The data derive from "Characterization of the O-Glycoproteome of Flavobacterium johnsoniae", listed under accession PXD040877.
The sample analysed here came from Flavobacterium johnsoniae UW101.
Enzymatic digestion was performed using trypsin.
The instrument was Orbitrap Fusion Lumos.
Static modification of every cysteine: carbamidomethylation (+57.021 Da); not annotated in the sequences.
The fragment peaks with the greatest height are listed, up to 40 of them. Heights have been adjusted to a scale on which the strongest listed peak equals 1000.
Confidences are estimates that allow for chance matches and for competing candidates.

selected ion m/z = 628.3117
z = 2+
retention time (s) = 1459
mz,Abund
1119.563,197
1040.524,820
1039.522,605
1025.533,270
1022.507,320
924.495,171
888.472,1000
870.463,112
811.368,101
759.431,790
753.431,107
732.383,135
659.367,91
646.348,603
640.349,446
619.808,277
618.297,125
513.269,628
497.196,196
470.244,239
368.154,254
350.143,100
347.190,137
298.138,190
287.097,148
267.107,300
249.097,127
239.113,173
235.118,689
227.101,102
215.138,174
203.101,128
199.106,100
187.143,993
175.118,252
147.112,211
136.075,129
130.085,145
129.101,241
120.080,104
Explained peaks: y1 +R = 175.12; y5 = 646.35; y6 +L = 759.43; y7 +E = 888.47; y8 +H = 1025.53; y8++ = 513.27; b3 +TEH = 368.15; b4 +E = 497.20; y7-H2O = 870.46; b3-H2O = 350.14; a2 = 203.10
Potential peptides:
1. TEHELSQE(+14.02)LR - 85%
Mods: methylation on E8
Formula: C52H86N16O20
Intensity explained: 36%
Cleavages seen: 5 of 9
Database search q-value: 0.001
Precursor neutral mass: 1254.609 Da
Residues whose order the peaks leave open: T1-E2, S6-L9